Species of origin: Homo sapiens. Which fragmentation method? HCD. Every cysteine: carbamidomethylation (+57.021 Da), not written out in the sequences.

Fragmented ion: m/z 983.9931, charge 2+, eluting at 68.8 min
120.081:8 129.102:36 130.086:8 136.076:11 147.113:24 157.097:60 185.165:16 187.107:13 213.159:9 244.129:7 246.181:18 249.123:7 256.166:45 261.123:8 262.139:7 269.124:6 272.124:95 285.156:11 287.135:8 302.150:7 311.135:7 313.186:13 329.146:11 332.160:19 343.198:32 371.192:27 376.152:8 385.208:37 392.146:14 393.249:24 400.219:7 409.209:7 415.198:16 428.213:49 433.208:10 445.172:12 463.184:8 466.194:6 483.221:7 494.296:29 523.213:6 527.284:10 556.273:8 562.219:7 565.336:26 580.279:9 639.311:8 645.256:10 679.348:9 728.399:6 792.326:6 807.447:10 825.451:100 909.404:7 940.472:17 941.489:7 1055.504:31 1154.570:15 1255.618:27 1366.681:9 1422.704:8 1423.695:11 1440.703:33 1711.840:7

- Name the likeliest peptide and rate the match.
  #1 (carb)-LVGDVGQTVDDPYATFVK: firm

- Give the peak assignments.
  120.081: imm(F), 129.102: a1+, 130.086: y1-NH3+, 136.076: imm(Y), 147.113: y1+, 157.097: b1+, 246.181: y2+, 249.123: internal TF, 256.166: b2+, 261.123: internal PY, 269.124: internal GQT-H2O, 272.124: internal VGD, 285.156: internal VGQ, 287.135: internal GQT, 313.186: b3+, 329.146: internal GDVG, 332.160: internal PYA, 371.192: internal VGDV, 376.152: internal DPY, 393.249: y3+, 400.219: a4+, 428.213: b4+, 433.208: internal PYAT, 483.221: internal YATF, 494.296: y4+, 527.284: b5+, 565.336: y5+, 580.279: internal PYATF, 679.348: internal PYATFV, 728.399: y6+, 807.447: y7-H2O+, 825.451: y7+, 940.472: y8+, 1055.504: y9+, 1154.570: y10+, 1255.618: y11+, 1422.704: y13-H2O+, 1423.695: y13-H2O+ isotope, 1440.703: y13+, 1711.840: y16+

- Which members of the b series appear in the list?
  b1, b2, b3, b4 and b5.

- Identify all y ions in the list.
  y1, y2, y3, y4, y5, y6, y7, y8, y9, y10, y11, y13 and y16.